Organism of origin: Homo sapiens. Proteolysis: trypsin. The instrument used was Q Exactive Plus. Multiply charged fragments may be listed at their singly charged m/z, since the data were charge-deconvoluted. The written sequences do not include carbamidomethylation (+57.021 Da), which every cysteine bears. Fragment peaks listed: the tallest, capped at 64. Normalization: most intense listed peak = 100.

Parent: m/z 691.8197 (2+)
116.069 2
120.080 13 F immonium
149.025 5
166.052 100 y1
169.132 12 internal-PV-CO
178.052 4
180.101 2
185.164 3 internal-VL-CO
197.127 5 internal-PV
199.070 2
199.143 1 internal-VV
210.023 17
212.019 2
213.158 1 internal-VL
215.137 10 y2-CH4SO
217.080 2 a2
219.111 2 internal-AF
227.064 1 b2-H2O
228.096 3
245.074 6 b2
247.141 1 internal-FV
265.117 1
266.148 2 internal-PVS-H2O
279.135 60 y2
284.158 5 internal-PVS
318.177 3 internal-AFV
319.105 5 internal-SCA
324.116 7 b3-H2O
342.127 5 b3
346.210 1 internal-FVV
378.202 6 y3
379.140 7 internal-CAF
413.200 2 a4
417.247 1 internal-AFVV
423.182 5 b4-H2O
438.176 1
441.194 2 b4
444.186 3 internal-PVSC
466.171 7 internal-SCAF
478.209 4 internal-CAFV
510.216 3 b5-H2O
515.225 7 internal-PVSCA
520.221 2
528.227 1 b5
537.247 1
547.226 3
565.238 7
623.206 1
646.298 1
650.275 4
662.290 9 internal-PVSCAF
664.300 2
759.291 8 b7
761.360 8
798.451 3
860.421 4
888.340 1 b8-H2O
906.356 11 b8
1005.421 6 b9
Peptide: EDPVSCAFVVLM(ox)
Estimated confidence: 0.99
Other contenders: none
Chemical formula: C60H95N13O20S2
Mass error: -0.7 ppm
Share of listed intensity explained: 81%
Bonds covered: 9 of 11
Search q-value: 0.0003
Protein: Caspase-14 (CASP14, P31944)
Location: 76-87
Precursor neutral mass: 1381.625 Da
Specificity: one end was not made by the enzyme